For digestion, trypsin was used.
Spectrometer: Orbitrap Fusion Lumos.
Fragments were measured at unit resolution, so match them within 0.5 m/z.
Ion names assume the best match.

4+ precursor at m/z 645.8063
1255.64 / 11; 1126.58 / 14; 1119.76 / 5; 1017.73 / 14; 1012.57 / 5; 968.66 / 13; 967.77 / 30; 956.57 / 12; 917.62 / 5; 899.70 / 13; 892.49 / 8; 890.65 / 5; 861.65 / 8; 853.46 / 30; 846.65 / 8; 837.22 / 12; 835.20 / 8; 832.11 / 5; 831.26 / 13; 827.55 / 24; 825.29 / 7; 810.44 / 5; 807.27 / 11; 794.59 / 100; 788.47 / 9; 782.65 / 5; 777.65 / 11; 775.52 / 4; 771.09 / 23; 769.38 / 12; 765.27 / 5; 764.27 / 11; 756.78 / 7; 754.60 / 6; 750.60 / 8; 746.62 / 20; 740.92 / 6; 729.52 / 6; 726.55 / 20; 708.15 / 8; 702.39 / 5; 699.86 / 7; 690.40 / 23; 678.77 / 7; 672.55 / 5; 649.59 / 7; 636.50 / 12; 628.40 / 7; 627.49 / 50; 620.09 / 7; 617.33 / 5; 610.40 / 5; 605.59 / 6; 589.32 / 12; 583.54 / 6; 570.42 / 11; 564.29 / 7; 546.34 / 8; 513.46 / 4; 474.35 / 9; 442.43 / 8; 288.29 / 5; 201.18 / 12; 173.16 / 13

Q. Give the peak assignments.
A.
a2: 173.16
b2: 201.18
y2: 288.29
y4: 474.35
y5: 589.32
y6: 690.40
y13 2+: 777.65
y14 2+: 835.20
y22 3+: 837.22
y7: 853.46
y15-H2O 2+: 890.65
y15 2+: 899.70
y16 2+: 967.77
y17 2+: 1017.73
y19 2+: 1119.76
y9: 1126.58
y10: 1255.64

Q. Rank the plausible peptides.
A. AEAAGFVHEDGKIEC(cam)LYTDGELR - near certain, 99%

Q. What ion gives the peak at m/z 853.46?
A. m/z 853.46 = y7; the last 7 residues (YTDGELR), charge 1+.

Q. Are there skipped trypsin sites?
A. Uncut after K12; total 1.

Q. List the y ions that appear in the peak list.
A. y2, y4, y5, y6, y7, y9, y10, y13, y14, y15, y16, y17, y19 and y22.